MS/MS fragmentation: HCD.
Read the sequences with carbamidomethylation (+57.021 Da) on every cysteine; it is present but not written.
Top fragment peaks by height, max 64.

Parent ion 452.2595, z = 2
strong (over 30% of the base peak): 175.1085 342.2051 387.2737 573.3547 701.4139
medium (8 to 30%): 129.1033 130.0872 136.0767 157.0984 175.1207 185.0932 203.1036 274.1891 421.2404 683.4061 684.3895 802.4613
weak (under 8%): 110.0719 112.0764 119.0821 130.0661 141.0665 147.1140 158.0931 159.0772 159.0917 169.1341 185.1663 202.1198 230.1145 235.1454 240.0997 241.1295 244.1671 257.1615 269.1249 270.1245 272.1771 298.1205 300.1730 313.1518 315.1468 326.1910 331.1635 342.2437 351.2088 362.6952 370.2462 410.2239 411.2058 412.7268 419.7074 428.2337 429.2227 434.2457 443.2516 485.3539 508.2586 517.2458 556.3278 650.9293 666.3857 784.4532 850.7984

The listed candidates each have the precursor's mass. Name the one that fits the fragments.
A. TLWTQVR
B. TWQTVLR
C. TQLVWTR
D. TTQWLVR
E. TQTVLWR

Candidate D, TTQWLVR. Matched b and y fragment ions: 3 for A, 4 for B, 3 for C, 10 for D and 5 for E.

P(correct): 99%
Explained peaks:
- y1-NH3, 158.09
- immonium W, 159.09
- a2, 175.11
- y1, 175.12
- b2-H2O, 185.09
- internal-TQ-CO, 202.12
- b2, 203.10
- internal-TQ, 230.11
- y2-NH3, 257.16
- internal-WL-CO, 272.18
- y2, 274.19
- internal-WL, 300.17
- b3-H2O, 313.15
- internal-QW, 315.15
- b3, 331.16
- y5²⁺, 351.21
- y3-NH3, 370.25
- y3, 387.27
- internal-QWL, 428.23
- precursor-H2O²⁺, 443.25
- b4, 517.25
- y4-NH3, 556.33
- y4, 573.35
- y5-NH3, 684.39
- y5, 701.41
- y6-H2O, 784.45
- y6, 802.46